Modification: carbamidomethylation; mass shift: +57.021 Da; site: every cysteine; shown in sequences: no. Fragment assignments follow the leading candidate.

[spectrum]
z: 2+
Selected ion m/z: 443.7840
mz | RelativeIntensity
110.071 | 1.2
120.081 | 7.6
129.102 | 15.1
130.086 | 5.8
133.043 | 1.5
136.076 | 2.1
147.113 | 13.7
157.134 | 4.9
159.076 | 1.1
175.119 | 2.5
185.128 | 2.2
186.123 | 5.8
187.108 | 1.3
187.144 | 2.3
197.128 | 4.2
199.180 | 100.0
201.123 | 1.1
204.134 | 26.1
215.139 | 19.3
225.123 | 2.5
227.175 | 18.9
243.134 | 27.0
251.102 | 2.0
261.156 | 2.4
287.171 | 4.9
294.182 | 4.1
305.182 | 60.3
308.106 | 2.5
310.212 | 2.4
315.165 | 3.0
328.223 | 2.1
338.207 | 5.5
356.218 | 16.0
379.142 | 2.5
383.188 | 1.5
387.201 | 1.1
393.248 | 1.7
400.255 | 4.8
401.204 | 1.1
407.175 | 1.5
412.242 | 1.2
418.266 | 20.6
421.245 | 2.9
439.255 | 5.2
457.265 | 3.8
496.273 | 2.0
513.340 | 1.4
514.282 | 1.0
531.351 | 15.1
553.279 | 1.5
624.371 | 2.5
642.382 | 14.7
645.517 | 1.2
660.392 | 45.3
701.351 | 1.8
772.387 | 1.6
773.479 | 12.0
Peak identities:
  147.113 y1 +K
  204.134 y2 +G
  305.182 y3 +T
  418.266 y4 +L
  531.351 y5 +L
  660.392 y6 +E
  773.479 y7 +I
  227.175 b2 +LI
  356.218 b3 +E
  129.102 y1-H2O
  130.086 y1-NH3
  186.123 y2-H2O
  187.108 y2-NH3
  287.171 y3-H2O
  400.255 y4-H2O
  201.123 y4-NH3(2+)
  513.340 y5-H2O
  642.382 y6-H2O
  338.207 b3-H2O
  199.180 a2
  328.223 a3
  159.076 int. TG
  187.144 int. LT-CO
  197.128 int. LT-H2O
  215.139 int. LT
  225.123 int. IE-H2O
  243.134 int. IE
  457.265 int. ELLT
First choice: LIELLTGK, very high
Formula: C41H75N9O12; Calculated mass: 885.5535 Da; Precursor mass error: -0.1 ppm; Intensity explained: 87%

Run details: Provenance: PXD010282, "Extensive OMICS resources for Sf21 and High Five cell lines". Species listed for the study: Spodoptera frugiperda and Trichoplusia ni. The peptides result from digestion with trypsin. Charge deconvolution was applied to those fragments whose charge was readable.